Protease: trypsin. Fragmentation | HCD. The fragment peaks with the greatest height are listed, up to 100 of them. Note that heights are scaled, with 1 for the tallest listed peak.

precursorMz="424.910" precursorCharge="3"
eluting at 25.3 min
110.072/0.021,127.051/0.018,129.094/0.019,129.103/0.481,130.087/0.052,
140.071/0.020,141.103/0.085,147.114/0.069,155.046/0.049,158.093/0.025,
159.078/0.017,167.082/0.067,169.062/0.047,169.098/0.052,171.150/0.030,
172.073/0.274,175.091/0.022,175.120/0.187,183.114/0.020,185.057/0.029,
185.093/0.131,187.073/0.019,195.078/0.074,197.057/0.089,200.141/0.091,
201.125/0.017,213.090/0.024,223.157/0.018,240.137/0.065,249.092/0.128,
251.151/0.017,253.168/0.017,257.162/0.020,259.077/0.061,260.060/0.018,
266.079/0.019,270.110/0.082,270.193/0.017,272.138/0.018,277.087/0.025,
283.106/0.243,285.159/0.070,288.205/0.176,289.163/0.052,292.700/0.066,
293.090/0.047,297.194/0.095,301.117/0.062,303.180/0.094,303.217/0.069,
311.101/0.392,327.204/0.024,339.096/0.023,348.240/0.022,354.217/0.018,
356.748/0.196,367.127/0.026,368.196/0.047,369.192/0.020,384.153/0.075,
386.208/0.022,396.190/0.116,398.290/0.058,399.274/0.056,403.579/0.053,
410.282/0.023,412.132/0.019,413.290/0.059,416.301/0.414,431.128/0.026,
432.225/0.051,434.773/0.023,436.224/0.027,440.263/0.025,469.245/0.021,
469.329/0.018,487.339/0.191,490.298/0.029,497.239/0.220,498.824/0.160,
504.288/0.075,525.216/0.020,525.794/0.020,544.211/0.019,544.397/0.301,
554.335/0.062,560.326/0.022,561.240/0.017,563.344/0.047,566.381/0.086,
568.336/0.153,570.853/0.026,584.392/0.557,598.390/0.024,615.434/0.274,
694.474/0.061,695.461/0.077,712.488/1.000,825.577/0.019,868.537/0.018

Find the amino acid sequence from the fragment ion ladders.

Converting the precursor at m/z 424.910 (3+) to neutral mass gives 1271.708 Da.

y series (read from the C-terminus; start 19.018, water plus a proton):
y1 147.114: +128.096 = K
y2 303.217: +156.103 = R
y3 416.301: +113.084 = L/I
y4 544.397: +128.096 = K
y5 615.434: +71.037 = A
y6 712.488: +97.054 = P
y7 825.577: +113.089 = L/I
MH+ exceeds the last y ion by 447.14, corresponding to an open gap

The b ions, taken from the N-terminus, build up from a proton (1.007):
b2 277.087: +276.080 = a gap that fits E + M(+15.99) (order open)
b ion 561.240: +284.153 = a gap that fits Q + R (order open)

Across the two ladders, b 277.087 to the complement of y 825.577: 171.06 = a gap that fits G + N (order open)

From these steps alone: [276.080 Da][171.06 Da]LPAKLRK. Mass does not tell L from I, so L stands for either.

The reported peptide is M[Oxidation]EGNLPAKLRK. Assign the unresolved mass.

The gap of 276.080 is M[Oxidation]E, calculated 276.078.
The gap of 171.06 is GN, calculated 171.064.
Total: 1271.702 Da calculated, 1271.708 Da from the precursor.

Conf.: 99%
Fragment annotation: 147.114 (y1); 303.217 (y2); 416.301 (y3); 544.397 (y4); 615.434 (y5); 712.488 (y6); 356.748 (y6^2+); 825.577 (y7); 413.290 (y7^2+); 498.824 (y9^2+); 563.344 (y10^2+); 277.087 (b2); 561.240 (b5); 129.103 (y1-18); 130.087 (y1-17); 398.290 (y3-18); 399.274 (y3-17); 200.141 (y3-17^2+); 695.461 (y6-17); 554.335 (y10-18^2+); 213.090 (b2-64); 259.077 (b2-18); 270.110 (b3-64); 384.153 (b4-64); 431.128 (b4-17); 497.239 (b5-64); 544.211 (b5-17); 249.092 (a2); 403.579 (parent-64^3+); 283.106 (internal EGN-18); 285.159 (internal GNL); 297.194 (internal PAK); 301.117 (internal EGN); 410.282 (internal LPAK); 469.329 (internal AKLR); 566.381 (internal PAKLR)